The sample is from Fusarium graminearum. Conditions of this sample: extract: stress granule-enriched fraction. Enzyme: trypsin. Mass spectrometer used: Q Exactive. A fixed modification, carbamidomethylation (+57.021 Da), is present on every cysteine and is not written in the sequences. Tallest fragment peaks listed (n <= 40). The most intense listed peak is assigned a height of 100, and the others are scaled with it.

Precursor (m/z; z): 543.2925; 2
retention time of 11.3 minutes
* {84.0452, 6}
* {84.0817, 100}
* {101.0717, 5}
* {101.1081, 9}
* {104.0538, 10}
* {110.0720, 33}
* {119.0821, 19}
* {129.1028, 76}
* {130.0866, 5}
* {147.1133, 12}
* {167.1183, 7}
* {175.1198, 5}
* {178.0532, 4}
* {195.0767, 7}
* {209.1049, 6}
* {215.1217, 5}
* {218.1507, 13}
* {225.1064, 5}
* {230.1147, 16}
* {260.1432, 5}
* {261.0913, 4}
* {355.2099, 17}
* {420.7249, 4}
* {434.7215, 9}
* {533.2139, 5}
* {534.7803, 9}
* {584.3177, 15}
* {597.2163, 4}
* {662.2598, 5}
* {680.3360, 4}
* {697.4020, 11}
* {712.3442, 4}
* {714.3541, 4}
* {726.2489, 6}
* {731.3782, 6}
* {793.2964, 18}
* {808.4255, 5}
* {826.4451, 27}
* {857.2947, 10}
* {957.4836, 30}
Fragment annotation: 147.1133 y1; 218.1507 y2; 355.2099 y3; 584.3177 y5; 697.4020 y6; 826.4451 y7; 957.4836 y8; 260.1432 b2; 731.3782 b6; 434.7215 b7 2+; 129.1028 y1-H2O; 130.0866 y1-NH3; 714.3541 b6-NH3; 101.1081 a1; 534.7803 parent-NH3 2+; 209.1049 HA internal; 230.1147 TQ internal; 261.0913 ME internal; 84.0452 imm(E-H2O); 84.0817 imm(K-NH3); 101.0717 imm(Q); 104.0538 imm(M); 110.0720 imm(H)
Top candidate: KMEITQHAK
Est. probability: 99%
Mods: none
Chemical formula: C46H80N14O14S
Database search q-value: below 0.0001
Protein: 60S ribosomal protein L43 (FUG_LOCUS103975, A0A2H3FMT7)
Protein positions: 28-36
Protein's organism: Gibberella zeae
Precursor neutral mass: 1084.570 Da
Order not shown by the fragments: T5-Q6